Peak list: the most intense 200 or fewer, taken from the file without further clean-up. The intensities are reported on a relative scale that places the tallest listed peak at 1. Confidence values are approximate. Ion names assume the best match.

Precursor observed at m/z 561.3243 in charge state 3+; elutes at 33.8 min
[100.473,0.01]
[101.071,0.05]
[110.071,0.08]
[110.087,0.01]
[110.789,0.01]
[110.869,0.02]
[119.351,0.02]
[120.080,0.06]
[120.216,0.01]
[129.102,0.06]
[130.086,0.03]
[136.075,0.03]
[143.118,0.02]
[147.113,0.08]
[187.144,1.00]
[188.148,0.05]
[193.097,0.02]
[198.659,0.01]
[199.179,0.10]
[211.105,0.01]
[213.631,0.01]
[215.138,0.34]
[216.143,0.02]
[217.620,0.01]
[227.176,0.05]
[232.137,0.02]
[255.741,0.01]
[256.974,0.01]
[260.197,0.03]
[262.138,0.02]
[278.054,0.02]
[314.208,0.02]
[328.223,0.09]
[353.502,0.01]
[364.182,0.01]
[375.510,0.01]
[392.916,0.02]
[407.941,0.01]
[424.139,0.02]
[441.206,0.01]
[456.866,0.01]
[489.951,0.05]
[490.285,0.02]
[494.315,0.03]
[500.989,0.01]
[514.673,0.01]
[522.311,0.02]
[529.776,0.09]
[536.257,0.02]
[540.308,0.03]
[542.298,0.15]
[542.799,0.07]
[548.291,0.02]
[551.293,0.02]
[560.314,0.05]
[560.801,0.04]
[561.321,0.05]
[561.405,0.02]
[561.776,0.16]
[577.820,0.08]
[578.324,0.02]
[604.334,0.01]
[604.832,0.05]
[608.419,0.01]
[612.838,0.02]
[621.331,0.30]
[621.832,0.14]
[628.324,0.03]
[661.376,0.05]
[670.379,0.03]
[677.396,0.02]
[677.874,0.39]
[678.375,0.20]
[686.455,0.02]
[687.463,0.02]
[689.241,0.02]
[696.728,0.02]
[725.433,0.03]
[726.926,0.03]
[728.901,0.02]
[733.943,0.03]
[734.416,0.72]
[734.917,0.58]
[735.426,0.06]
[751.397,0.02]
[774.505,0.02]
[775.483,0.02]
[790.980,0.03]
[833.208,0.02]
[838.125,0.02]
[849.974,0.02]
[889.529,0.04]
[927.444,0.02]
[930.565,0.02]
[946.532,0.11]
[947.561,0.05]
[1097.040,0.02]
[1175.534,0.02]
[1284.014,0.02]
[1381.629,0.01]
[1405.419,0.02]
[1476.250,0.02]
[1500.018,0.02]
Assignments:
147.113	y1 +K
260.197	y2 +L
187.144	y3^2 +L
946.532	y9
542.298	y10^2 +H
577.820	y11^2 +A
621.331	y12^2 +S
677.874	y13^2 +I
734.416	y14^2 +L
215.138	b2 +TI
328.223	b3 +L
129.102	y1-18
130.086	y1-17
561.321	precursor^3
199.179	IL-28 internal
227.176	IL internal
314.208	LIS internal
110.071	imm. H
216.143	b2+i
542.799	y10^2+i
578.324	y11^2+i
621.832	y12^2+i
678.375	y13^2+i
734.917	y14^2+i
Suggested sequence: TILISAHGN(+0.98)SSRALLK
ID confidence: 99%
PTMs: deamidation on N9
Theoretical neutral mass: 1680.9523 Da
Share of listed intensity explained: 70%
Species: Homo sapiens
Measured neutral mass: 1680.951 Da
Order not fixed by the main ion series: T1-I2, G8-A13

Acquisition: The sample was taken from Homo sapiens. The protease here was trypsin. These are HCD spectra.